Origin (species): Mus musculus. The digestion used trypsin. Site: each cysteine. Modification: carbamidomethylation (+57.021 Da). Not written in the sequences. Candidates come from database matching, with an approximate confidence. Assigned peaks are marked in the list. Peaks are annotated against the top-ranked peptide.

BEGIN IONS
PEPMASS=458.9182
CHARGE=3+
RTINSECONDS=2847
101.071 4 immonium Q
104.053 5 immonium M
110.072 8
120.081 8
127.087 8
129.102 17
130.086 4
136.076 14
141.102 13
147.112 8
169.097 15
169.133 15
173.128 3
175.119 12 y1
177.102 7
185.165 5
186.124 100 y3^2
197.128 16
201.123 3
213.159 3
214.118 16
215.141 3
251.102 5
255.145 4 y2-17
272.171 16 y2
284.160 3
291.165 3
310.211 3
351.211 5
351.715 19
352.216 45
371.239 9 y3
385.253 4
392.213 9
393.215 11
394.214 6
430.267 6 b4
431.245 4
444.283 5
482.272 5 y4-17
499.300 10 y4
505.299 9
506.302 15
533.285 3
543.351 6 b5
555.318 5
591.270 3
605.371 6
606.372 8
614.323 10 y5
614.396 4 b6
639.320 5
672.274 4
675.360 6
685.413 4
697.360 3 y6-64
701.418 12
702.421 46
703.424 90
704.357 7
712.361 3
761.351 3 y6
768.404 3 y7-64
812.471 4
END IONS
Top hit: KTTVLAM[+15.9949]DQVPR
Confidence: 99%
Monoisotopic mass: 1373.7337 Da
Intensity explained: 28%
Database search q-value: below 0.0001
Observed mass: 1373.733 Da
Residues whose order the peaks leave open: K1-V4